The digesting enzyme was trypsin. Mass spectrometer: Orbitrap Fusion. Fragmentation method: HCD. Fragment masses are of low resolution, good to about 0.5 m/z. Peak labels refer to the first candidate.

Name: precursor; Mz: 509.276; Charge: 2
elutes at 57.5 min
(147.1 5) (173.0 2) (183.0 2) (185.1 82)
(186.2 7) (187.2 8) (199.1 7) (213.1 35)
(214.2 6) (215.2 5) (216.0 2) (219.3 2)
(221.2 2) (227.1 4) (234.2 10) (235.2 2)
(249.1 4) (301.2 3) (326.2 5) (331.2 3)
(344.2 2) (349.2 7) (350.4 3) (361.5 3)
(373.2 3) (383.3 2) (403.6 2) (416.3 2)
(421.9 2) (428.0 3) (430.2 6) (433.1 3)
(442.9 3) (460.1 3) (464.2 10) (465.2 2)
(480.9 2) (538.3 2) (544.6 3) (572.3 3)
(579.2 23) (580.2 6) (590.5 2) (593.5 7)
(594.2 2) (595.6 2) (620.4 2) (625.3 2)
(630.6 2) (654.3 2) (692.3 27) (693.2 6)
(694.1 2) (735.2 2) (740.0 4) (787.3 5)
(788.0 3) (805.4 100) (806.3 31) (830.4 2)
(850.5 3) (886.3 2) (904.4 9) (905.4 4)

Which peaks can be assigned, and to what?
147.1 [y1], 185.1 [a2], 213.1 [b2], 234.2 [y2], 326.2 [b3], 331.2 [y3-H2O], 349.2 [y3], 464.2 [y4], 465.2 [y4 M+1], 579.2 [y5], 580.2 [y5 M+1], 692.3 [y6], 693.2 [y6 M+1], 787.3 [y7-H2O], 805.4 [y7], 806.3 [y7 M+1], 904.4 [y8], 905.4 [y8 M+1]

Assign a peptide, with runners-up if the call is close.
LVLLDDDSK
Match probability: 99%

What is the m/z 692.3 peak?
m/z 692.3 is identified as y6, representing the last 6 residues (LDDDSK), charge 1+.